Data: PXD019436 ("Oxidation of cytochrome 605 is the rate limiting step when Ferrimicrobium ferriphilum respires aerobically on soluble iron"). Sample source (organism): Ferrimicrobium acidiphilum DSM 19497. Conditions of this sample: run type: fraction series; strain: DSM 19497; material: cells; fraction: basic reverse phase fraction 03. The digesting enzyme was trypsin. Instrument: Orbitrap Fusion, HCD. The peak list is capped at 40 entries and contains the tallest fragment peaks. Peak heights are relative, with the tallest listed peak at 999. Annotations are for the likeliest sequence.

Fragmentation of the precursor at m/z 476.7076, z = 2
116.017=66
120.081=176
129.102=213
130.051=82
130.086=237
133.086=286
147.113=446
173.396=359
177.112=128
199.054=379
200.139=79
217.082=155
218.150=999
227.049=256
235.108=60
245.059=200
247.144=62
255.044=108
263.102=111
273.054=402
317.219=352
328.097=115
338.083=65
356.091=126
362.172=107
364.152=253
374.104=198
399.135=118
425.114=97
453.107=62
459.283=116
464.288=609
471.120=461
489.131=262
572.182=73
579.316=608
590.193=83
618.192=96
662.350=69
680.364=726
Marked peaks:
y1: 147.113
y2: 218.150
y3: 317.219
y4: 464.288
y5: 579.316
y6: 680.364
b2: 273.054
b3: 374.104
b4: 489.131
y1-H2O: 129.102
y1-NH3: 130.086
y2-H2O: 200.139
y6-H2O: 662.350
b2-H2O: 255.044
b3-H2O: 356.091
b4-H2O: 471.120
b5-H2O: 618.192
a1: 116.017
a2: 245.059
int. TD: 217.082
int. DF-CO: 235.108
int. FV: 247.144
int. DF: 263.102
int. DFV: 362.172
int. TDF: 364.152
immonium F: 120.081
Possible sequences:
  C[Pyro-carbamidomethyl]ETDFVAK, moderate, 75%
Measured neutral mass: 951.401 Da